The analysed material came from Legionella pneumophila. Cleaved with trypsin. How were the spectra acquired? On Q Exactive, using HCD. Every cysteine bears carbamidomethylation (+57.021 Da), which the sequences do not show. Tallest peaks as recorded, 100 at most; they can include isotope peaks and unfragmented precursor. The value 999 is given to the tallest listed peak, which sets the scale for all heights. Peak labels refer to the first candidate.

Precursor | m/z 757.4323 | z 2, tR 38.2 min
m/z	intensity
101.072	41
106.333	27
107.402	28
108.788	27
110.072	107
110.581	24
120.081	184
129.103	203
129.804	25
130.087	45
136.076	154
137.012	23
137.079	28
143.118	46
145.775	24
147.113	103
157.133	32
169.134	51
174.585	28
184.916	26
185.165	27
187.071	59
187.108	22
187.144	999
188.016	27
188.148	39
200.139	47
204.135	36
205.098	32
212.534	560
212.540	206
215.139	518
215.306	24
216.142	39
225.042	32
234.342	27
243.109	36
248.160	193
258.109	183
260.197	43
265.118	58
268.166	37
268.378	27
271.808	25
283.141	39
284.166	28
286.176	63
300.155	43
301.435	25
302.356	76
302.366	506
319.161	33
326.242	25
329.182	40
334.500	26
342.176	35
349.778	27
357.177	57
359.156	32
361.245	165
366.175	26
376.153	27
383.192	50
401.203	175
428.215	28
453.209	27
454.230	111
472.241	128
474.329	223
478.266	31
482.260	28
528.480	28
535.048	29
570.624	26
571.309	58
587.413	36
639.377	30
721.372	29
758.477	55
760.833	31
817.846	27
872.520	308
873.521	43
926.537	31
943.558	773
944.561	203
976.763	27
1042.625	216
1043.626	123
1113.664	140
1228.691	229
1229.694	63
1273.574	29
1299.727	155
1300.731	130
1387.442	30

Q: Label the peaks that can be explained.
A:
* 147.113 = y1 +K
* 248.160 = y2 +T
* 361.245 = y3 +L
* 474.329 = y4 +L
* 587.413 = y5 +I
* 872.520 = y8 +NGN
* 943.558 = y9 +A
* 1042.625 = y10 +V
* 1113.664 = y11 +A
* 1228.691 = y12 +D
* 1299.727 = y13 +A
* 215.139 = b2 +TL
* 286.176 = b3 +A
* 401.203 = b4 +D
* 472.241 = b5 +A
* 571.309 = b6 +V
* 129.103 = y1-H2O
* 130.087 = y1-NH3
* 926.537 = y9-NH3
* 268.166 = b3-H2O
* 383.192 = b4-H2O
* 454.230 = b5-H2O
* 187.144 = a2
* 187.071 = int. AD
* 243.109 = int. ANG
* 258.109 = int. ADA
* 300.155 = int. LAD
* 342.176 = int. VANG
* 357.177 = int. ADAV
* 188.148 = a2 isotope
* 216.142 = b2 isotope
* 873.521 = y8 isotope
* 944.561 = y9 isotope
* 1043.626 = y10 isotope
* 1229.694 = y12 isotope
* 1300.731 = y13 isotope

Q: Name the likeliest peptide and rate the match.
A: {"TLADAVANGNILLTK": "confident"}

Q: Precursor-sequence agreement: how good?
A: Taking 757.4329 as the calculated m/z, the error equals -0.7 ppm.